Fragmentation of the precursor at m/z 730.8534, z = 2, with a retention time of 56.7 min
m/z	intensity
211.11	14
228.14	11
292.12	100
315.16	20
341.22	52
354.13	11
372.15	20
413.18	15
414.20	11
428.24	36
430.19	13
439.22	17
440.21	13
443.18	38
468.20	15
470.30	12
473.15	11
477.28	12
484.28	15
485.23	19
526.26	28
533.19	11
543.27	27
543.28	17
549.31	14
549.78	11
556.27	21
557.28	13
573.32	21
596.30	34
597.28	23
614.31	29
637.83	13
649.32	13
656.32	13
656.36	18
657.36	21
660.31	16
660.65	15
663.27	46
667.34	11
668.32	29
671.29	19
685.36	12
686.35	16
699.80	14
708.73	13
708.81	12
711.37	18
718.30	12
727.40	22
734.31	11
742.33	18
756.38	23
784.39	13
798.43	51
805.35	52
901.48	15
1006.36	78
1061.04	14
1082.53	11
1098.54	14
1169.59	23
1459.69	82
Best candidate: ISNIDLAAANDAIC[Carbamidomethyl] - 99%
Modified residues: carbamidomethylation on C14 | Chemical formula: C60H101N17O23S | Calculated mass: 1459.6977 Da | Share of listed intensity explained: 24% | Bond coverage: 8 of 13 | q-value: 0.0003 | Peptide ends: one end was not made by the enzyme
Ion assignments:
211.11	14	unassigned
228.14	11	unassigned
292.12	100	unassigned
315.16	20	b3
341.22	52	unassigned
354.13	11	unassigned
372.15	20	unassigned
413.18	15	unassigned
414.20	11	int NDAI
428.24	36	b4
430.19	13	unassigned
439.22	17	unassigned
440.21	13	unassigned
443.18	38	unassigned
468.20	15	unassigned
470.30	12	unassigned
473.15	11	unassigned
477.28	12	unassigned
484.28	15	unassigned
485.23	19	unassigned
526.26	28	b5-NH3
533.19	11	unassigned
543.27	27	unassigned
543.28	17	b5
549.31	14	unassigned
549.78	11	unassigned
556.27	21	unassigned
557.28	13	unassigned
573.32	21	unassigned
596.30	34	unassigned
597.28	23	unassigned
614.31	29	unassigned
637.83	13	unassigned
649.32	13	unassigned
656.32	13	unassigned
656.36	18	b6
657.36	21	unassigned
660.31	16	unassigned
660.65	15	unassigned
663.27	46	y6
667.34	11	unassigned
668.32	29	unassigned
671.29	19	unassigned
685.36	12	unassigned
686.35	16	unassigned
699.80	14	unassigned
708.73	13	unassigned
708.81	12	unassigned
711.37	18	unassigned
718.30	12	unassigned
727.40	22	b7
734.31	11	y7
742.33	18	unassigned
756.38	23	unassigned
784.39	13	unassigned
798.43	51	b8
805.35	52	y8
901.48	15	unassigned
1006.36	78	unassigned
1061.04	14	unassigned
1082.53	11	unassigned
1098.54	14	b11
1169.59	23	b12
1459.69	82	unassigned

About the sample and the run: Digestion was done with trypsin.